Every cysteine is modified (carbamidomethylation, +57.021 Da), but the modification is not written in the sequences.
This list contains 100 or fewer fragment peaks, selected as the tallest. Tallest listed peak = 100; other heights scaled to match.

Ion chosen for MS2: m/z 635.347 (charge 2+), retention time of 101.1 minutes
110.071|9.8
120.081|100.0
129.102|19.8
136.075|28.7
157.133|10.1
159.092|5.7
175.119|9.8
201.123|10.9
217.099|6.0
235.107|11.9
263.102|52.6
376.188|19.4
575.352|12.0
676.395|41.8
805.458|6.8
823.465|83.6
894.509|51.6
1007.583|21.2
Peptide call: FDLAFTSVLTR
Reliability: confident, 99%
Elemental formula: C59H92N14O17; Intensity explained: 82%; Bond coverage: 6 of 10; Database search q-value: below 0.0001; Source protein: 2,3-bisphosphoglycerate-dependent phosphoglycerate mutase (gpmA, P59161); Neutral mass: 1268.679 Da; Residues the ladder does not order: F1-D2, S7-T10
Ions assigned: 120.081 (immonium F) | 823.465 (y7) | 263.102 (b2) | 894.509 (y8) | 676.395 (y6) | 1007.583 (y9) | 376.188 (b3) | 575.352 (y5) | 235.107 (a2) | 175.119 (y1) | 805.458 (y7-H2O)

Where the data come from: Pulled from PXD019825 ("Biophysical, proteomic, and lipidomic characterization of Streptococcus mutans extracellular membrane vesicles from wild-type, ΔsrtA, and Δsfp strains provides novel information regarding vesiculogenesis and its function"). This one is from Streptococcus mutans serotype C. Sample details: material: cytoplasmic membrane; medium: Terleckyj defined medium; genotype: sfp deletion. Digestion of the proteins employed trypsin. Which instrument? Q Exactive HF.